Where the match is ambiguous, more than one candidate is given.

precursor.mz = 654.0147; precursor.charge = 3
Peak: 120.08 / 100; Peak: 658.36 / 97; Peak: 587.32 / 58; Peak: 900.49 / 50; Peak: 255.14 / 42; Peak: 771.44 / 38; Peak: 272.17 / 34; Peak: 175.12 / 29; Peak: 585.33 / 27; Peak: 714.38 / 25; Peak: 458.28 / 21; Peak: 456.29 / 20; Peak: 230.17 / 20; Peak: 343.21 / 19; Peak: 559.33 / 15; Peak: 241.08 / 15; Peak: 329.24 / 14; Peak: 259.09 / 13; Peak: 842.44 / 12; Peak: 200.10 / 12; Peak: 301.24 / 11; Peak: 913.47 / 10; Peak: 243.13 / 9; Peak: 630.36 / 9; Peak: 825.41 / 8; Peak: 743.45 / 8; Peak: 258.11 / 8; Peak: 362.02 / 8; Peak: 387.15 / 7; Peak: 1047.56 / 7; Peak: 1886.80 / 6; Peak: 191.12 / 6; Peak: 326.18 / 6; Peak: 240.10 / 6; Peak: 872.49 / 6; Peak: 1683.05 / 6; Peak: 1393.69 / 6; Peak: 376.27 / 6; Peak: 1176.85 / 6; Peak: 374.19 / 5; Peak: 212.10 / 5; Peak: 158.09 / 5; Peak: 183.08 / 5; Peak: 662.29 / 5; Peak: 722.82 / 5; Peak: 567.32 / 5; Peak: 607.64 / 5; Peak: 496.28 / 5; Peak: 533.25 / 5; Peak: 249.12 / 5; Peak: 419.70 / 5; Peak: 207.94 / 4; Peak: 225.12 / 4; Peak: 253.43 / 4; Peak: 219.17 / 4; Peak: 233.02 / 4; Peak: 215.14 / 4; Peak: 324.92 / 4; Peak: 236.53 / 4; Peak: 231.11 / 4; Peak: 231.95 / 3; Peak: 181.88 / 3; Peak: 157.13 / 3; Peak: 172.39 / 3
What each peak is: y_1 +R = 175.12, y_2 +P = 272.17, y_3 +A = 343.21, y_4 +L = 456.29, y_5 +E = 585.33, y_6 +E = 714.38, y_7 +Q = 842.44, y_8 +A = 913.47, b_1 +[TMT6plex]-V = 329.24, b_2 +E = 458.28, b_3 +E = 587.32, b_4 +A = 658.36, b_5 +L = 771.44, b_6 +E = 900.49, b_7 +F = 1047.56, y_1-NH3 = 158.09, y_2-NH3 = 255.14, y_3-NH3 = 326.18, y_5-H2O = 567.32, y_7-NH3 = 825.41, a_1 = 301.24, a_3 = 559.33, a_4 = 630.36, a_5 = 743.45, a_6 = 872.49, int AQ = 200.10, int LE-CO = 215.14, int LE-H2O = 225.12, int QE-H2O = 240.10, int EE-H2O = 241.08, int LE = 243.13, int QE = 258.11, int EE = 259.09, int QEE = 387.15, imm. F = 120.08, whole tag = 230.17
Top candidate: [TMT6plex]-VEEALEFAQEELAPR - 99%
Calculated monoisotopic mass: 1959.0152 Da; Intensity explained: 85%; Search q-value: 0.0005; Order taken from the database: none

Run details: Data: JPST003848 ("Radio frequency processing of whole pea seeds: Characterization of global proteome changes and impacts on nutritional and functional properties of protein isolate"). The sample material stems from Lathyrus oleraceus subsp. oleraceus. Sample details: material: seed protein isolate. Digestion: trypsin. The mass spectrometer used was Q Exactive, with HCD as the fragmentation method.